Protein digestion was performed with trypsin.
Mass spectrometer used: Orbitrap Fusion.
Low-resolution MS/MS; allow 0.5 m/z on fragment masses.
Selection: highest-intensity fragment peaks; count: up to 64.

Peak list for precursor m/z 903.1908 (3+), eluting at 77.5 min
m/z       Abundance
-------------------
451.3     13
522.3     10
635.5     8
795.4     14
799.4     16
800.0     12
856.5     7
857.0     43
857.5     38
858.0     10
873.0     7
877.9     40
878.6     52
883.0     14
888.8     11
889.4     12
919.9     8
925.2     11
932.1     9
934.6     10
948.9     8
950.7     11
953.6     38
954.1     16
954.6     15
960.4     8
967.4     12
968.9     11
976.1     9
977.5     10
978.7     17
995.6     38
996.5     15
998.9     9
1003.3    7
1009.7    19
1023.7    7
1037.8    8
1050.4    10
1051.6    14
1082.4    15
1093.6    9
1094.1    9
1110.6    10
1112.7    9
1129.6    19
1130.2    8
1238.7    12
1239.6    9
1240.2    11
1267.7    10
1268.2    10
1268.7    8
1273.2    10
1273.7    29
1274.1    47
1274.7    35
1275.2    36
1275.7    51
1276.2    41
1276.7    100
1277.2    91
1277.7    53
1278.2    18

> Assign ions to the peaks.
- y1, 451.3
- y2, 522.3
- y3, 635.5
- y4, 795.4
- y6, 995.6
- y7, 1110.6
- y12^2, 877.9
- b3, 953.6
- b8^2, 799.4
- b9^2, 857.0
- b14^2, 1129.6
- y6-H2O, 977.5
- b13^2 or y7-NH3, 1093.6
- y6 isotope, 996.5

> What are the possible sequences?
* [TMTpro]-TK[TMTpro]DLLFRDDTVC[Carbamidomethyl]LAK[TMTpro]: 0.99

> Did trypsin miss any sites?
2: after K2 and R7.